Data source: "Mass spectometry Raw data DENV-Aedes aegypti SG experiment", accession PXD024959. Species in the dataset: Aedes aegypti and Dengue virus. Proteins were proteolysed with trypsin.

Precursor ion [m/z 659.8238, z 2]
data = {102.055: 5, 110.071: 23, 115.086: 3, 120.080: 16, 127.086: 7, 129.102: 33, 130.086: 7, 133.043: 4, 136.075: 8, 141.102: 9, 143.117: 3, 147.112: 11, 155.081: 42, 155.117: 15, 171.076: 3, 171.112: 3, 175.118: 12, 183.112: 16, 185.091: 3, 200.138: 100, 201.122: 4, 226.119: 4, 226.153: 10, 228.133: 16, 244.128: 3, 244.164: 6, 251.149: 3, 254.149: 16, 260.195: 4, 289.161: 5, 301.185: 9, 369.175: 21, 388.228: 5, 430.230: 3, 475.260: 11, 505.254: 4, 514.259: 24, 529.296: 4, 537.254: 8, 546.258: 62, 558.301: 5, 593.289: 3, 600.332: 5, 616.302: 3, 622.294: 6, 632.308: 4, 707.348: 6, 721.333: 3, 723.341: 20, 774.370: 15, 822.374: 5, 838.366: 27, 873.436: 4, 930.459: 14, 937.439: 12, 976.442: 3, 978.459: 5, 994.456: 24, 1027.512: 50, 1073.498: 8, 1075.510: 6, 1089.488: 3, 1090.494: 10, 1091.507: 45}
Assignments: 175.12 y1 +R, 289.16 y2 +N, 388.23 y3 +V, 475.26 y4 +S, 622.29 y5 +M[Oxidation], 723.34 y6 +T, 838.37 y7 +D, 937.44 y8 +V, 994.46 y9 +G, 1091.51 y10 +P, 546.26 y10^2, 228.13 b2 +NI, 774.37 y7-CH4SO, 873.44 y8-CH4SO, 930.46 y9-CH4SO, 976.44 y9-H2O, 1027.51 y10-CH4SO, 1073.50 y10-H2O, 514.26 y10-CH4SO^2, 537.25 y10-H2O^2, 200.14 a2, 127.09 int PG-CO, 155.08 int PG, 254.15 int PGV, 369.18 int PGVD
What it could be: {"NIPGVDTM[Oxidation]SVNR": "99%"}
Theoretical neutral mass: 1317.6347 Da; Share of listed intensity explained: 67%; Backbone bonds with an ion: 10 of 11; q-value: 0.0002; Protein match: AAEL009994-PA (AaeL_AAEL009994, Q16U76); Observed mass: 1317.633 Da